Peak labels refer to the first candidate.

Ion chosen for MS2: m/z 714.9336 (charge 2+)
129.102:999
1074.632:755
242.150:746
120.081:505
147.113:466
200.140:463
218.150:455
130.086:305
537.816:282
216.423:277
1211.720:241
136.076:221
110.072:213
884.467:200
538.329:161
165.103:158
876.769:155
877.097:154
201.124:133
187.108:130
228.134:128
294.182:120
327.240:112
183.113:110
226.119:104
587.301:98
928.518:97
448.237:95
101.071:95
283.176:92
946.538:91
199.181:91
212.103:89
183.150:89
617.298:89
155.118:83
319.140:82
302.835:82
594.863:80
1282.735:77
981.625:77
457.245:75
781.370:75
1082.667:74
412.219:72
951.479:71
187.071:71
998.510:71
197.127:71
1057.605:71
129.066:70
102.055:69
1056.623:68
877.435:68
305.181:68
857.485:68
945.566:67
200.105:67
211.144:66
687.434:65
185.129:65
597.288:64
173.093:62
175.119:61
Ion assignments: {"y1-H2O": 129.10, "y9": 1074.63, "b3": 242.15, "imm(F)": 120.08, "y1": 147.11, "y2-H2O": 200.14, "y2": 218.15, "y1-NH3": 130.09, "y9²⁺": 537.82, "b11": 1211.72, "y2-NH3": 201.12, "y4": 448.24, "a2": 101.07, "int(IP-CO)": 183.15, "b12": 1282.74, "b9": 981.63, "b10": 1082.67, "y9-NH3": 1057.61, "b2": 129.07, "imm(E)": 102.06, "y9-H2O": 1056.62, "int(IP)": 211.14}
Best hit: AGLIPIRFITEAK
Certainty: confident, 99%
Mods: none
Molecular formula: C67H113N17O17
Theoretical neutral mass: 1427.8500 Da
Share of listed intensity explained: 59%
Backbone bonds with an ion: 7 of 12
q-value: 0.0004
Protein match: S1 RNA-binding domain-containing protein 1 (Srbd1, Q497V5)
Protein positions: 930-942
Species: Mus musculus
Observed mass: 1427.853 Da
Order taken from the database: A1-G2, P5-I9

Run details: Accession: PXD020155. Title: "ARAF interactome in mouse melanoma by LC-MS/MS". Species sampled: Mus musculus. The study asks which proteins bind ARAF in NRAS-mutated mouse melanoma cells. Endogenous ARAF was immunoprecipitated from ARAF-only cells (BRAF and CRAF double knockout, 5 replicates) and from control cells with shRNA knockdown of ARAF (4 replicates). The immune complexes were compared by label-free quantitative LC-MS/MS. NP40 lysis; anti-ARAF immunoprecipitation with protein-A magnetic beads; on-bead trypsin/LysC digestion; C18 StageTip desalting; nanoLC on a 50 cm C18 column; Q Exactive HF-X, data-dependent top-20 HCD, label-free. Conditions of this sample: strain: NRAS-mutated mouse melanoma cells; material: cultured melanoma cells; medium: HAM F-12 with 10% fetal bovine serum; extract: anti-ARAF immunoprecipitation, on-bead tryptic digest. Digested with trypsin. Data were collected with HCD fragmentation on Q Exactive HF-X.